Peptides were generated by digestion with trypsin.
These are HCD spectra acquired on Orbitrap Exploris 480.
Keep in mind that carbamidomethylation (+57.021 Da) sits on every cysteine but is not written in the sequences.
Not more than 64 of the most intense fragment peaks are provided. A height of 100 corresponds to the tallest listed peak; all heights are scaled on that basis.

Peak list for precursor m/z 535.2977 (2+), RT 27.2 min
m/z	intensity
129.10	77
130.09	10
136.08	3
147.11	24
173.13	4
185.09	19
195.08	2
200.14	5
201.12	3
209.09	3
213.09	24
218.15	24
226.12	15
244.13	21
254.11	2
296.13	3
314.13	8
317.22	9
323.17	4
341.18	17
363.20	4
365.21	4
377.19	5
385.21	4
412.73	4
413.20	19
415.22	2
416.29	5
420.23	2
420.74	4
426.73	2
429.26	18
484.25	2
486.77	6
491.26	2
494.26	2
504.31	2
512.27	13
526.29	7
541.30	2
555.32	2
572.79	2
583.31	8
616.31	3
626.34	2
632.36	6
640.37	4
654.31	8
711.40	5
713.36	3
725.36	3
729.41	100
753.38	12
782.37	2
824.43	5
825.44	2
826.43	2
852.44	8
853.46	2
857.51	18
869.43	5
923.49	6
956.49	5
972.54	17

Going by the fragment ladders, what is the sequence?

Taking the precursor at m/z 535.2977 with its charge of 2+, we get a neutral mass of 1068.581 Da.

y series (read from the C-terminus; start 19.018, water plus a proton):
y1 147.11: +128.09 = K
y2 218.15: +71.04 = A
y3 317.22: +99.07 = V
y4 416.29: +99.07 = V
y6 632.36: +216.07 = possibly D + T, or E + S
y7 729.41: +97.05 = P
y8 857.51: +128.10 = K
y9 972.54: +115.03 = D
Remainder from the last y ion to MH+: 97.05 = P

b ladder as read from the N-terminus, with a proton (1.007) as the base:
b2 213.09: +212.08 = possibly D + P
b3 341.18: +128.09 = K
b 654.31: +313.13 = a gap, not read here
b 753.38: +99.07 = V
b 852.44: +99.06 = V
b 923.49: +71.05 = A
Gap from the last b ion to MH+ - H2O: 128.09 = K

Reading, N- to C-terminus: PDKP(216.07 Da)VVAK (unresolved stretches are given as masses).

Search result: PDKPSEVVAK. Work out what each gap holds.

SE accounts for the 216.07 gap (calc. 216.075).
The peptide's calculated mass is 1068.582 Da.

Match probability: 0.99
Assignments:
729.41 y7
129.10 y1-H2O
213.09 b2
147.11 y1
218.15 y2
244.13 DK internal
185.09 a2
413.20 PSEV internal
857.51 y8
429.26 y8²⁺
972.54 y9
341.18 b3
512.27 PSEVV internal
753.38 b7
130.09 y1-NH3
317.22 y3
314.13 PSE internal
852.44 b8
583.31 PSEVVA internal
654.31 b6
526.29 parent-H2O²⁺
632.36 y6
486.77 y9²⁺
923.49 b9
200.14 y2-H2O
711.40 y7-H2O
416.29 y4
377.19 b7²⁺
323.17 b3-H2O
420.74 y8-NH3²⁺
365.21 y7²⁺
296.13 PSE-H2O internal
201.12 y2-NH3
426.73 b8²⁺
420.23 b4-H2O
195.08 b2-H2O